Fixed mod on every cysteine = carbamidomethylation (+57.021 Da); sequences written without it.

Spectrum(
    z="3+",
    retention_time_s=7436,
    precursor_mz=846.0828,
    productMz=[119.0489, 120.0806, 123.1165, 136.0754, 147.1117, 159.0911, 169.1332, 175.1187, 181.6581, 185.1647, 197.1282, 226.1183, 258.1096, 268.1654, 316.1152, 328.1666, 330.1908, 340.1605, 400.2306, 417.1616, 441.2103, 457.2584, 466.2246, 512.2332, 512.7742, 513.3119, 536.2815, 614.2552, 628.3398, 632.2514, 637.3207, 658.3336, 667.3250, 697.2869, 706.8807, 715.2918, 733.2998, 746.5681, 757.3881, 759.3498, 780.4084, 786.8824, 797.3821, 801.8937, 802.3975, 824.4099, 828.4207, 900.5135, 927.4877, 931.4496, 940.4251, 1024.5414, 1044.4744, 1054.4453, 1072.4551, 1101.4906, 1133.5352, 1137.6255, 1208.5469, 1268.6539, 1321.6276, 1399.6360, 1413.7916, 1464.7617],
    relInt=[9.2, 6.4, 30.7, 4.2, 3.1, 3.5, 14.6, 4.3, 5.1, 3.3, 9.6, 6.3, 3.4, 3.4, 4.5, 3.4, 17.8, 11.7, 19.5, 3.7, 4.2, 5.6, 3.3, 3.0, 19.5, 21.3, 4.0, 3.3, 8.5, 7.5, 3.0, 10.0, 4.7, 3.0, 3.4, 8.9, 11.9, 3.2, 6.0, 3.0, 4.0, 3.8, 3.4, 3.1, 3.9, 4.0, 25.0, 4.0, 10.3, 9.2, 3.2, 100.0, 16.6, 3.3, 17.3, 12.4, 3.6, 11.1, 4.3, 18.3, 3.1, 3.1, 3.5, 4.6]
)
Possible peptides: {"AEDTSGATPQNPVMLPVAEDIPAGR": 0.99}
Formula: C107H174N30O39S
Theoretical neutral mass: 2535.2275 Da
Cleavages seen: 14 of 24
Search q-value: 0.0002
Source protein: Molybdopterin molybdenumtransferase 2 (moaE2, P9WJQ5)
Taxon: Mycobacterium tuberculosis
Residues whose order the peaks leave open: A1-D3, S5-A7, P9-N11, P12-M14, P22-G24
Labelled peaks:
internal PV-CO 169.1332
y1 175.1187
internal PV 197.1282
internal PQ 226.1183
internal PVA 268.1654
b3 316.1152
internal PVM 328.1666
internal PQN 340.1605
y4 400.2306
b4 417.1616
internal TPQN 441.2103
internal PVAED 512.2332
y10^2 512.7742
y5 513.3119
internal PQNPV 536.2815
y6 628.3398
b7 632.2514
internal PQNPVM 667.3250
b8-H2O 715.2918
b8 733.2998
y7 757.3881
y8 828.4207
y9 927.4877
y10 1024.5414
b11-H2O 1054.4453
b11 1072.4551
y11 1137.6255

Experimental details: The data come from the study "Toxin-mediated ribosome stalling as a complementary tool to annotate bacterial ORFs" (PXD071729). The material is from Mycobacterium tuberculosis H37Rv. Proteolytic enzyme: trypsin. Mass spectrometer: Orbitrap Eclipse.